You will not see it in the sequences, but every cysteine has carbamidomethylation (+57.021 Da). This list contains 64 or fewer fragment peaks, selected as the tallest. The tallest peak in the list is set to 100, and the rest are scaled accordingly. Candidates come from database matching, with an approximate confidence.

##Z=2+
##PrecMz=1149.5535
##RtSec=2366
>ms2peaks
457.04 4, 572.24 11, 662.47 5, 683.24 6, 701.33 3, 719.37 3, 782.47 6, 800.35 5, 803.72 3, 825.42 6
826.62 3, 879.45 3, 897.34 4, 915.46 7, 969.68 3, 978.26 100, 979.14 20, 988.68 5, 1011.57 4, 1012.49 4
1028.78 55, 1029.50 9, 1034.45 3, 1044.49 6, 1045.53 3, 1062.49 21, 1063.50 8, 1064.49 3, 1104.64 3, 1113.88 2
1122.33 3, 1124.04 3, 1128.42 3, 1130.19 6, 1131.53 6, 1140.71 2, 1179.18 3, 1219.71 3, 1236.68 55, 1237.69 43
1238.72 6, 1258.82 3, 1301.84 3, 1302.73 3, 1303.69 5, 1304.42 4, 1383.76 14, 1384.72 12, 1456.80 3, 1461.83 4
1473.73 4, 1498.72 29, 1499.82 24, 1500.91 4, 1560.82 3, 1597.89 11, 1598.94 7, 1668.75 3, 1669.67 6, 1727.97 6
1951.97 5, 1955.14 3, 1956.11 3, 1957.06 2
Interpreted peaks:
662.47,y6
825.42,y7
1011.57,y8
1236.68,y10
1383.76,y11
1498.72,y12
1597.89,y13
978.26,y16(2+)
1028.78,y17(2+)
572.24,b5
701.33,b6
800.35,b7
915.46,b8
1062.49,b9
1473.73,b12
1951.97,b16
1219.71,y10-NH3
683.24,b6-H2O
782.47,b7-H2O
897.34,b8-H2O
1044.49,b9-H2O
1456.80,b12-NH3
1131.53,a10
1140.71,parent-H2O(2+)
826.62,y7 M+1
1045.53,b9-H2O M+1
1063.50,b9 M+1
1237.69,y10 M+1
1384.72,y11 M+1
1499.82,y12 M+1
1598.94,y13 M+1
Putative peptide: EITPMEVDFPQWYTDVISK
Probability: 99%
Mods: none
Molecular formula: C106H156N22O33S
Precursor mass error: -0.1 ppm
Bonds covered: 11 of 18
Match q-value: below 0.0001
Source protein: Proline--tRNA ligase (proS, A0AAC9W351)
Organism: Eubacterium limosum
Neutral mass: 2297.092 Da
Order not fixed by the main ion series: E1-I2, P4-M5, P10-Q11, T14-V16, I17-K19

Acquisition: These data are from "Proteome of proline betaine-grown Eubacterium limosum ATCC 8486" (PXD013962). Origin (species): Eubacterium limosum. Anaerobic cultures harvested at OD600 0.45; cryogrinding, RIPA and urea/thiourea lysis, TCA precipitation, trypsin digestion; 2D LC (high-pH C18, 8 fractions, then low-pH C18) on Orbitrap Fusion with CID/ETD ion-trap MS2. Sample details: strain: ATCC 8486; material: cells; medium: defined medium with 50 mM proline betaine; treatment: growth substrate proline betaine. Enzyme used for proteolysis: trypsin. Instrument = Orbitrap Fusion. Fragment masses are of low resolution, good to about 0.5 m/z.